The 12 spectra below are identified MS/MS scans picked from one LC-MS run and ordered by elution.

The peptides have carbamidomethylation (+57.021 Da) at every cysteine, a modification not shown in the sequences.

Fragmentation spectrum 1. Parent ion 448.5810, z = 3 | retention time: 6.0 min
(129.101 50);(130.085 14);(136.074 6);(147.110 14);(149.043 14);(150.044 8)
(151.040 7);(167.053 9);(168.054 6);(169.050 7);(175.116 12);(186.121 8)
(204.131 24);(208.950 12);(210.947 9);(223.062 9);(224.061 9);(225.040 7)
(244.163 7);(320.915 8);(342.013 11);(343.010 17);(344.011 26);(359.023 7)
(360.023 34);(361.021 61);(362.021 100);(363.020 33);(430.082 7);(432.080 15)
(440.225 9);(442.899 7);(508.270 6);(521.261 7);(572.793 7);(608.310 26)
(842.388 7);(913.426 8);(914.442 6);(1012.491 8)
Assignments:
y1-H2O	129.101
y1-NH3	130.085
y1	147.110
y2-H2O	186.121
y2	204.131
precursor-NH3 3+	442.899
y9 2+	508.270
b9 2+	521.261
y10 2+	572.793
y11 2+	608.310
Candidate sequences:
* KAELQRDEAVGK, probability 0.99
Modified residues: none | Monoisotopic mass: 1342.7205 Da | Mass error: +0.5 ppm | Matched intensity: 25% | Order not shown by the fragments: L4-A9

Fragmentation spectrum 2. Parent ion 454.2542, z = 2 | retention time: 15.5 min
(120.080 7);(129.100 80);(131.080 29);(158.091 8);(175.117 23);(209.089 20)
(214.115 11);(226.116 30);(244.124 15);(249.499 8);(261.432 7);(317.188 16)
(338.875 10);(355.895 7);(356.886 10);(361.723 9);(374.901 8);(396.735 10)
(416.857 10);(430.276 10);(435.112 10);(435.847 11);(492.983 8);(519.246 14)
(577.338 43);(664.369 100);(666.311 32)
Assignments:
imm(F)	120.080
y1-NH3	158.091
y1	175.117
b2-H2O	226.116
b2	244.124
y3	317.188
y7 2+	396.735
y4	430.276
y5	577.338
y6	664.369
Candidate sequences:
* DKSFIAAR, probability 0.99
Modified residues: none | Monoisotopic mass: 906.4923 Da | Mass error: +1.7 ppm | Matched intensity: 48% | Order not shown by the fragments: none

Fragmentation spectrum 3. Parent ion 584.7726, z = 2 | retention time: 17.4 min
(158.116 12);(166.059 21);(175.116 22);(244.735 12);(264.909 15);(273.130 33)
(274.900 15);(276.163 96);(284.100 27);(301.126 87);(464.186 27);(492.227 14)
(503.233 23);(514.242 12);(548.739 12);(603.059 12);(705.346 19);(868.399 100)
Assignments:
y1	175.116
a2	273.130
y2	276.163
b2	301.126
b3	464.186
y4	492.227
y8 2+	503.233
y6	705.346
y7	868.399
Candidate sequences:
* YHYNVTDTR, probability 0.99
Modified residues: none | Monoisotopic mass: 1167.5309 Da | Mass error: -0.2 ppm | Matched intensity: 75% | Order not shown by the fragments: N4-V5, T6-D7

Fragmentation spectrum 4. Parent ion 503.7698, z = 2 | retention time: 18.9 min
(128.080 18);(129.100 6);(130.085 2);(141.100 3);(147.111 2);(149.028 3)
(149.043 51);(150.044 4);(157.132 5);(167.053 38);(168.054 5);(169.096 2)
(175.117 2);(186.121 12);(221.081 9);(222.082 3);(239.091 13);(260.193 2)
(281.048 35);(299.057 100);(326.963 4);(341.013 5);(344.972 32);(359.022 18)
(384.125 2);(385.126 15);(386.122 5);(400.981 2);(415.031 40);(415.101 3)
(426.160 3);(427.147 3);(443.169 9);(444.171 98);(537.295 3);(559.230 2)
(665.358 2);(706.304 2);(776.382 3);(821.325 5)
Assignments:
y1-NH3	130.085
y1	147.111
a2	186.121
y2	260.193
y4	537.295
y5	665.358
y6-NH3	776.382
Candidate sequences:
* NVQQYNLK, probability 0.90
Modified residues: none | Monoisotopic mass: 1005.5243 Da | Mass error: +0.7 ppm | Matched intensity: 5% | Order not shown by the fragments: N1-Q3, Y5-N6

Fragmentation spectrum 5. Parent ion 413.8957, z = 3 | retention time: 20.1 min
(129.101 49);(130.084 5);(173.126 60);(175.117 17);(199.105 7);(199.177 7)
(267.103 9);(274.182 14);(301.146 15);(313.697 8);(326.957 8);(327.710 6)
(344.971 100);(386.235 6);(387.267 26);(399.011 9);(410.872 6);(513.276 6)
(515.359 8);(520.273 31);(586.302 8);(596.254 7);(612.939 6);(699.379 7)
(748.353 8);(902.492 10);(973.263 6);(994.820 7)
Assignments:
a2	173.126
y1	175.117
y2	274.182
y5-H2O 2+	313.697
y3	387.267
y4	515.359
y8 2+	520.273
b5	596.254
Candidate sequences:
* SLHEEEKLVR, probability 0.99
Modified residues: none | Monoisotopic mass: 1238.6619 Da | Mass error: +2.7 ppm | Matched intensity: 37% | Order not shown by the fragments: S1-L2, H3-E5

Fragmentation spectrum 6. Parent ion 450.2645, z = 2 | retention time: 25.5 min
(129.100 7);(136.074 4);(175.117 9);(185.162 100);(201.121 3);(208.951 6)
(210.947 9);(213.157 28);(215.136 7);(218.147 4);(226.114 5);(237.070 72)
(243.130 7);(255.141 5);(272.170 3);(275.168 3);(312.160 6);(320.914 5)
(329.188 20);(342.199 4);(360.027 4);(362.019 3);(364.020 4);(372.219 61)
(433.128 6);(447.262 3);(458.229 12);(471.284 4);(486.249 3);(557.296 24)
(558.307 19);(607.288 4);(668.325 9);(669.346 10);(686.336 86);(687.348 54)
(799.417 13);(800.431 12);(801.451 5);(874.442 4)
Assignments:
y1-H2O	129.100
a2	185.162
y2-NH3	201.121
b2	213.157
y2	218.147
internal PGA	226.114
y3	275.168
b3	342.199
y4	372.219
y5	471.284
y7-H2O	669.346
y8	800.431
Candidate sequences:
* VLESVPGAK, probability 0.99
Modified residues: none | Monoisotopic mass: 898.5124 Da | Mass error: +2.3 ppm | Matched intensity: 37% | Order not shown by the fragments: A8-K9

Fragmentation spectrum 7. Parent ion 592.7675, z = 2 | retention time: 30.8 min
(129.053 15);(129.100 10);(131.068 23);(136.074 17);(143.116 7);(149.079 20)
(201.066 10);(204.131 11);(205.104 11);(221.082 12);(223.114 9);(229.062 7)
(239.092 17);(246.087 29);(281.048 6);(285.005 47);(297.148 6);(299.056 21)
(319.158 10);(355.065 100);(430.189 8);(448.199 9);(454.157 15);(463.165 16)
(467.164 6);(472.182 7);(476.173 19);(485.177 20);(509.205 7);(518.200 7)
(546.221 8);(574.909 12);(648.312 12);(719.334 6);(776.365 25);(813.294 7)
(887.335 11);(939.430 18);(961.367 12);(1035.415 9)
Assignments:
y1-H2O	129.100
imm(Y)	136.074
y2	204.131
b2-NH3	229.062
b2	246.087
y3	319.158
y4-H2O	430.189
y4	448.199
y6	648.312
y8	776.365
y9	939.430
Candidate sequences:
* MNYGASLEDGK, probability 0.99
Modified residues: none | Monoisotopic mass: 1183.5179 Da | Mass error: +2.1 ppm | Matched intensity: 25% | Order not shown by the fragments: M1-N2, G4-A5, S6-L7, G10-K11

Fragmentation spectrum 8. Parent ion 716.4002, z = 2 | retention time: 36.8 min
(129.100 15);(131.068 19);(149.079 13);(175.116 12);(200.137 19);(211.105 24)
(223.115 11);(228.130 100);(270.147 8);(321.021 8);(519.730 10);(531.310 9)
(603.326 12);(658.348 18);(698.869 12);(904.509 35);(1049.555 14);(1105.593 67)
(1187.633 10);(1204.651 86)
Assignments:
y1	175.116
a2	200.137
b2-NH3	211.105
b2	228.130
y4	531.310
y12-NH3 2+	658.348
y7	904.509
y10	1105.593
y11-NH3	1187.633
y11	1204.651
Candidate sequences:
* VQVGGSPLYKVER, probability 0.90
Modified residues: none | Monoisotopic mass: 1430.7882 Da | Mass error: -1.6 ppm | Matched intensity: 76% | Order not shown by the fragments: V1-Q2, G4-S6, P7-Y9, K10-E12

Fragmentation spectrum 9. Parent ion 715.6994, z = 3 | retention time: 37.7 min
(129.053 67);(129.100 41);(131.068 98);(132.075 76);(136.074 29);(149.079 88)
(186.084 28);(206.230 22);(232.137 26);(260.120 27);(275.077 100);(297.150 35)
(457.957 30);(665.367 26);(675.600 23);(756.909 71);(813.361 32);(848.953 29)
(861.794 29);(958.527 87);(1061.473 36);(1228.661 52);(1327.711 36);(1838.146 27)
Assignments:
y2	232.137
internal SAT	260.120
b2	275.077
y15 2+	756.909
y9	958.527
y12	1228.661
Candidate sequences:
* NCSATVGQVGNVGVNQKSLGR, probability 0.90
Modified residues: only the fixed ones | Monoisotopic mass: 2144.0756 Da | Mass error: +0.3 ppm | Matched intensity: 32% | Order not shown by the fragments: N1-C2, S3-V6, G7-V9, G10-V12, G13-L19, G20-R21

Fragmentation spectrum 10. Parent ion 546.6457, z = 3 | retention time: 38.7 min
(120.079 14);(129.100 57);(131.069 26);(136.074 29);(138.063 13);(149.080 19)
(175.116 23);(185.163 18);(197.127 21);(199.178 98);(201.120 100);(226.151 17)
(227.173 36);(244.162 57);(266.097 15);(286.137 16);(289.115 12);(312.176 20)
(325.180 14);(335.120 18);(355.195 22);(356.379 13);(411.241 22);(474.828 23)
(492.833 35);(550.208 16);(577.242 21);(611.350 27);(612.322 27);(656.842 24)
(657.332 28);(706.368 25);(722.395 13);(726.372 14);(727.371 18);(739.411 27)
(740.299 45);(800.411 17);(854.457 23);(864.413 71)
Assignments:
y1-H2O	129.100
a2	199.178
y2-H2O	226.151
b2	227.173
y2	244.162
y3-H2O	355.195
y6	612.322
y13 2+	656.842
y14 2+	706.368
y7	726.372
y8	854.457
Candidate sequences:
* LLVGSSNLKNPAAEPK, probability 0.90
Modified residues: none | Monoisotopic mass: 1636.9148 Da | Mass error: +0.3 ppm | Matched intensity: 35% | Order not shown by the fragments: G4-L8, P11-E14, P15-K16

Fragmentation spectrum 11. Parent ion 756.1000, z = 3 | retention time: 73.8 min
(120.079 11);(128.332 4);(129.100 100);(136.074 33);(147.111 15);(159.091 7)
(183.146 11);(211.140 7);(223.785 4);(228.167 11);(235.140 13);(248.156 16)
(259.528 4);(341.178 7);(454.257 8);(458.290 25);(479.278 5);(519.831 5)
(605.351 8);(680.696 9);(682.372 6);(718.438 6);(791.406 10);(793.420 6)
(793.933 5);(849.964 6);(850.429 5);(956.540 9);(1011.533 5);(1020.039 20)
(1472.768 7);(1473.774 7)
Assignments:
imm(F)	120.079
y1-H2O	129.100
y1	147.111
b2-NH3	211.140
b2	228.167
y2	248.156
internal PDK	341.178
internal PDKL	454.257
y4	458.290
y5	605.351
y6	718.438
y14 2+	793.420
y15 2+	849.964
y8	956.540
y18-NH3 2+	1011.533
y18 2+	1020.039
Candidate sequences:
* KVPDKLLDQSSVTHLFPITK, probability 0.90
Modified residues: none | Monoisotopic mass: 2265.2733 Da | Mass error: +2.2 ppm | Matched intensity: 66% | Order not shown by the fragments: K1-V2, P3-K5, L7-V12, T13-H14, P17-I18

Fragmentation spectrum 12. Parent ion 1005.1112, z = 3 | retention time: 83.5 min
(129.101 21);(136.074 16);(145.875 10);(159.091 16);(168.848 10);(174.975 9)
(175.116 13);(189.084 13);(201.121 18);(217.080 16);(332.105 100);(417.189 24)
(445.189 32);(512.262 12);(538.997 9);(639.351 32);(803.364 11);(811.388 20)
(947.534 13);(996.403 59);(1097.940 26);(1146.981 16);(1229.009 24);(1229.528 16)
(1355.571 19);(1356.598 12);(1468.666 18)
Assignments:
imm(Y)	136.074
y1	175.116
a2	189.084
b2	217.080
b3	332.105
b4	445.189
y5	639.351
y14 2+	803.364
y7	811.388
y17 2+	996.403
y20 2+	1146.981
y12	1355.571
y13	1468.666
Candidate sequences:
* TDDILYVSDPCEHLDQGEDGDLGFFR, probability 0.90
Modified residues: only the fixed ones | Monoisotopic mass: 3012.3083 Da | Mass error: +1.1 ppm | Matched intensity: 62% | Order not shown by the fragments: T1-D2, L5-Y6, V7-D9, P10-E12, D15-D19, G20-D21, L22-F25

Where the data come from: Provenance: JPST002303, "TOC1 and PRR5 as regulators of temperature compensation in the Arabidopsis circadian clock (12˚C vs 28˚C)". The sample material stems from Arabidopsis thaliana. The sample was digested using trypsin. The spectra come from Orbitrap Exploris 480, and fragmentation was by HCD.